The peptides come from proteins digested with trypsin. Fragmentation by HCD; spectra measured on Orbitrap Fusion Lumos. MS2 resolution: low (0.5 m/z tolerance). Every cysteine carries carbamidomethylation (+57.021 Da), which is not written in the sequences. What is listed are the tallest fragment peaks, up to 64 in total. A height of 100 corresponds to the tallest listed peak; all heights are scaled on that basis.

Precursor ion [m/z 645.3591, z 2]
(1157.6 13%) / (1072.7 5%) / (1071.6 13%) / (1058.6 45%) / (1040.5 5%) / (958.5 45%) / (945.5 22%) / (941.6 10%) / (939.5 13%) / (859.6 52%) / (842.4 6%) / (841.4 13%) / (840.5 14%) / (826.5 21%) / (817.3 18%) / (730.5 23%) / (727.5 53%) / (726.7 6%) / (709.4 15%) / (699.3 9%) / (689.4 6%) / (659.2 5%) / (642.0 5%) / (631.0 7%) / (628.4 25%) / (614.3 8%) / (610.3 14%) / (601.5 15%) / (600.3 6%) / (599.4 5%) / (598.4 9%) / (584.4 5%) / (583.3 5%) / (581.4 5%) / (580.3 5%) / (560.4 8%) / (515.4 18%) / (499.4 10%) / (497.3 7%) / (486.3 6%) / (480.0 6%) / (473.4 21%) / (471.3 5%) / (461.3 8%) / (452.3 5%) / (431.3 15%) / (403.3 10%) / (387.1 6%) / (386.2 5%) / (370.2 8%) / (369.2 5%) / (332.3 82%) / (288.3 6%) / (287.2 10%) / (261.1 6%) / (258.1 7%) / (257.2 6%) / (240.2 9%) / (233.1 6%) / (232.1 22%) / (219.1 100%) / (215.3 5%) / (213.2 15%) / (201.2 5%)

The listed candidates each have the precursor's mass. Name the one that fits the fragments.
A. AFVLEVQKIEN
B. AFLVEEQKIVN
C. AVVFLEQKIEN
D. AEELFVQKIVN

B - AFLVEEQKIVN. b and y ions matched in the spectrum: 11 for A, 18 for B, 5 for C and 10 for D.

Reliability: 99%
Peak assignments:
| m/z | ion |
|---|---|
| 232.1 | y2 |
| 473.4 | y4 |
| 601.5 | y5 |
| 730.5 | y6 |
| 859.6 | y7 |
| 958.5 | y8 |
| 480.0 | y8^2 |
| 1071.6 | y9 |
| 219.1 | b2 |
| 332.3 | b3 |
| 431.3 | b4 |
| 560.4 | b5 |
| 689.4 | b6 |
| 817.3 | b7 |
| 945.5 | b8 |
| 1058.6 | b9 |
| 1157.6 | b10 |
| 215.3 | y2-NH3 |
| 584.4 | y5-NH3 |
| 941.6 | y8-NH3 |
| 201.2 | b2-H2O |
| 1040.5 | b9-H2O |
| 403.3 | a4 |
| 1072.7 | y9 isotope |